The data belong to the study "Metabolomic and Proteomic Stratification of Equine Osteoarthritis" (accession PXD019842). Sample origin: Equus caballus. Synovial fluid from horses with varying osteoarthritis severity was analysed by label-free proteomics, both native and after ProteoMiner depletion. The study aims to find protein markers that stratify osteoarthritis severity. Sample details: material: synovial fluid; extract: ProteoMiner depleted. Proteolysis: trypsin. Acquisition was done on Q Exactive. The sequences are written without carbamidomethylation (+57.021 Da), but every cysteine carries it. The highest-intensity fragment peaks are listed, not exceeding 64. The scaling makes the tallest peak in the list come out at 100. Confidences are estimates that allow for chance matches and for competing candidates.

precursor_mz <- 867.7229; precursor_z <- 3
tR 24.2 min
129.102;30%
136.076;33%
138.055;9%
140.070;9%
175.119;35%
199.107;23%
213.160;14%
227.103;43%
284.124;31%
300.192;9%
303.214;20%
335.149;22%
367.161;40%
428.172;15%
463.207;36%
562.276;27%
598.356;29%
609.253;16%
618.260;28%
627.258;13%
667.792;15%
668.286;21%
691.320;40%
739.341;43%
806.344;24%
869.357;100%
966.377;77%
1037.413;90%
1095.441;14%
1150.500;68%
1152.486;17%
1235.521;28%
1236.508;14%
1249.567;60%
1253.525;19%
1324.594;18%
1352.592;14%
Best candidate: SRCTYSNPEGTVVLACDEVQCR, probability 0.99
Calculated mass: 2600.1418 Da
Error: +2.0 ppm
Intensity explained: 82%
Source protein: Carboxypeptidase N subunit 2 (CPN2, A0A9L0SFU2)
Residues: 522-543
Measured neutral mass: 2600.147 Da
Stretches of unproven order: S1-Y5, S6-N7, P8-E9
Assignments:
175.119 y1
335.149 y2
463.207 y3
562.276 y4
691.320 y5
806.344 y6
966.377 y7
1037.413 y8
1150.500 y9
1249.567 y10
668.286 b5
869.357 b7
1095.441 b9
1152.486 b10
1253.525 b11
627.258 b11²⁺
1352.592 b12
1235.521 b11-H2O
1236.508 b11-NH3
618.260 b11-H2O²⁺
667.792 b12-H2O²⁺
1324.594 a12
199.107 internal PE-CO
213.160 internal VL
227.103 internal PE
284.124 internal PEG
300.192 internal TVV
136.076 Imm-Y